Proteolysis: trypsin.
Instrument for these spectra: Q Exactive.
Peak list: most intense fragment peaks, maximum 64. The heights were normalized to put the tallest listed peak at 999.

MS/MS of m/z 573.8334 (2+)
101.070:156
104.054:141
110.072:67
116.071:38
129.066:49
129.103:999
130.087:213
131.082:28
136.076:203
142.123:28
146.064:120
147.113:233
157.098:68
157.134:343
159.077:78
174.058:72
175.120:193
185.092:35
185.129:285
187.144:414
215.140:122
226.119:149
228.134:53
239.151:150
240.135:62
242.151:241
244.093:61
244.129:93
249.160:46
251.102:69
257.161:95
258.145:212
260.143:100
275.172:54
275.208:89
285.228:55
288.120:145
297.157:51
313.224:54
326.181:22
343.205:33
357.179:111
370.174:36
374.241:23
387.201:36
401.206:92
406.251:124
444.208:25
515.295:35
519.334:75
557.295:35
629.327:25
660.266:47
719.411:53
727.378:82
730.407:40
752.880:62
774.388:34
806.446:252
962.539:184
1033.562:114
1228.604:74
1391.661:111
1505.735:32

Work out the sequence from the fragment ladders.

The precursor ion (m/z 573.8334, charge 2+) has a neutral mass of 1145.652 Da.

Here is the y series, read from the C-terminus and starting from water plus a proton (19.018):
y1 147.113: +128.095 = K
y2 275.208: +128.095 = K
y3 406.251: +131.043 = M
y4 519.334: +113.083 = L/I
y6 719.411: +200.077 = perhaps A + E (order unknown)
y7 806.446: +87.035 = S
y 962.539: +156.093 = perhaps R, or G + V (order unknown)
y 1033.562: +71.023 = A
Subtract the last y ion from the whole peptide (MH+): 113.10 = L/I

The b series is read from the N-terminus and starts from a proton (1.007):
b2 185.129: +184.122 = perhaps A + L/I (order unknown)
b3 242.151: +57.022 = G

The complement of y 806.446 lies 99.07 from b 242.151: V

So far the sequence reads LAGVS[200.077 Da]LMKK, with masses in place of the unread parts. Mass does not tell L from I, so L stands for either.

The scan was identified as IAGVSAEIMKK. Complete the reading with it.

Gap 200.077 -> AE (200.080)
Calculated mass 1145.648 Da; observed 1145.652 Da.

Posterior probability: 0.99
Fragment matches: 104.054 M immonium, 129.103 y1-H2O, 130.087 y1-NH3, 147.113 y1, 157.134 a2, 185.129 b2, 226.119 int GVS-H2O, 228.134 int AGV, 240.135 int VSA-H2O, 242.151 b3, 244.129 int GVS, 258.145 int VSA, 275.208 y2, 288.120 int SAE, 401.206 int SAEI, 406.251 y3, 519.334 y4, 719.411 y6, 806.446 y7, 962.539 y9, 1033.562 y10